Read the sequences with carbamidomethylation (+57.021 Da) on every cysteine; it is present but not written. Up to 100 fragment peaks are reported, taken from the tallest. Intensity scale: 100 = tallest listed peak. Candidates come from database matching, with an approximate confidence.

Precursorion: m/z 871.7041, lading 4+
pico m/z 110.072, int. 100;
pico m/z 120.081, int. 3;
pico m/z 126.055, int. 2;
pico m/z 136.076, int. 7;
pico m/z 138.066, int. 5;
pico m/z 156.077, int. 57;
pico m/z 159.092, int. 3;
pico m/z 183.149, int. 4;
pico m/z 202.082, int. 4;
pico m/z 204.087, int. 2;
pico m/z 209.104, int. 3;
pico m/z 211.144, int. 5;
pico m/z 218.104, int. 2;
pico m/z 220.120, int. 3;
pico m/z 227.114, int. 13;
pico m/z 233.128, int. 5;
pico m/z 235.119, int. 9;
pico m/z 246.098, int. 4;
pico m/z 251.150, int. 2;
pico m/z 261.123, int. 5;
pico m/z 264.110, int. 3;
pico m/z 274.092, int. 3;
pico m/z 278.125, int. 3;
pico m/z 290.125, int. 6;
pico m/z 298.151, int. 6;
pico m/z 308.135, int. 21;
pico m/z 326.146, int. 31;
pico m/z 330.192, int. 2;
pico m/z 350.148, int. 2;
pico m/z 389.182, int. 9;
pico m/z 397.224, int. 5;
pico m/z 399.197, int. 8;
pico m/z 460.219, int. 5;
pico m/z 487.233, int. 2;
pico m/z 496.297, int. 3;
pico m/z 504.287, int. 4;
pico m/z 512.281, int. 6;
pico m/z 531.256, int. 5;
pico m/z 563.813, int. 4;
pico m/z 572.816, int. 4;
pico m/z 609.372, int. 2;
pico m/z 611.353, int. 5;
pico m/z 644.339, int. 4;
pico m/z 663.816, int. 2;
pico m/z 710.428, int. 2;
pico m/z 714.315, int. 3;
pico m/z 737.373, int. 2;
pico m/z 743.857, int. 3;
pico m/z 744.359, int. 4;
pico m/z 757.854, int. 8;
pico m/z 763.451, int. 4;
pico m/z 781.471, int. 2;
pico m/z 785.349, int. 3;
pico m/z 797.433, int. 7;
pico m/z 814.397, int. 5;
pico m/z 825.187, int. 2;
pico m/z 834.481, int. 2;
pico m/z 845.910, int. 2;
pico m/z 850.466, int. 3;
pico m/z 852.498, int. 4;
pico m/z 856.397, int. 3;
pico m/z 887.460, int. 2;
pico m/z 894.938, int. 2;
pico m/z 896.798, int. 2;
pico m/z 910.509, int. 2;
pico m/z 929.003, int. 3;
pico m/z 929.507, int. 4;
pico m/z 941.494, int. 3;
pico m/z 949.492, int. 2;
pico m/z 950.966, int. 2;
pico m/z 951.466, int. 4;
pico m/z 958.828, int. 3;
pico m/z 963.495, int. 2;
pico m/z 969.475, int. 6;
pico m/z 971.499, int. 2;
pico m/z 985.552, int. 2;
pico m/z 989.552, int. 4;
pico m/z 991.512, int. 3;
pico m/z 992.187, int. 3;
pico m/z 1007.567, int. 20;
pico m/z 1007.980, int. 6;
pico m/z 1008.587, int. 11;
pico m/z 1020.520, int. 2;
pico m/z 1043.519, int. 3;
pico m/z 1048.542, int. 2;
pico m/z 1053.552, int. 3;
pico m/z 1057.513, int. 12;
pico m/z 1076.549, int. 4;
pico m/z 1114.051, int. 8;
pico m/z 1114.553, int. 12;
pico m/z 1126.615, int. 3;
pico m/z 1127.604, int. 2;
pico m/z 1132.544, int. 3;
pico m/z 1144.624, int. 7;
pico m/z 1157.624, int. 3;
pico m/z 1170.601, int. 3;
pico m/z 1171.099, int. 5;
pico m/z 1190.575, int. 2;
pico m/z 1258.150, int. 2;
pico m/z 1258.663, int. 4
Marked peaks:
ion	m/z
imm(H)	110.072
y1	156.077
b3	326.146
b3-H2O	308.135
y9	1007.567
y2	227.114
b21(2+) isotope	1114.553
b20(2+)	1057.513
int. PYQ	389.182
int. HP	235.119
b14(2+)	757.854
b21(2+)	1114.051
y4	399.197
imm(Y)	136.076
y10	1144.624
y7	797.433
b9	969.475
b19(2+)	1007.980
y5	512.281
y3	298.151
b15(2+)	814.397
b22(2+) isotope	1171.099
int. PYQAA	531.256
int. PY	261.123
int. PY-CO	233.128
int. PLW	397.224
y6	611.353
int. PYQA	460.219
int. PL	211.144
y1-H2O	138.066
y10-H2O(2+)	563.813
y17(2+) isotope	929.507
int. PL-CO	183.149
y9(2+)	504.287
y9-H2O	989.552
int. PYQAAL	644.339
y10(2+)	572.816
b9-H2O	951.466
b8	856.397
b6	714.315
b22(2+)	1170.601
b7	785.349
b27(3+)	991.512
y10-H2O	1126.615
y29(3+)	1053.552
y2-H2O	209.104
b10	1132.544
imm(W)	159.092
y17(2+)	929.003
int. PLWVLT	710.428
b17(2+)	950.966
int. PLWVL	609.372
y8	910.509
int. HL	251.150
y18(2+)	985.552
y23(2+)	1258.150
Peptide: TSHPYQAALYTSGHLLCGGVLIHPLWVLTAAH [0.99]
Modifications: only the fixed ones
Molecular formula: C161H243N43O42S
Precursor error: -1.4 ppm
Matched intensity: 79%
Order taken from the database: T1-H3, P4-Q6, T11-H14, L16-C17

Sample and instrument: This one is from Homo sapiens. Sample conditions: material: cerebrospinal fluid; method: label-free nanoLC-MS/MS, Q Exactive DDA Top12. Fragmentation was done with HCD.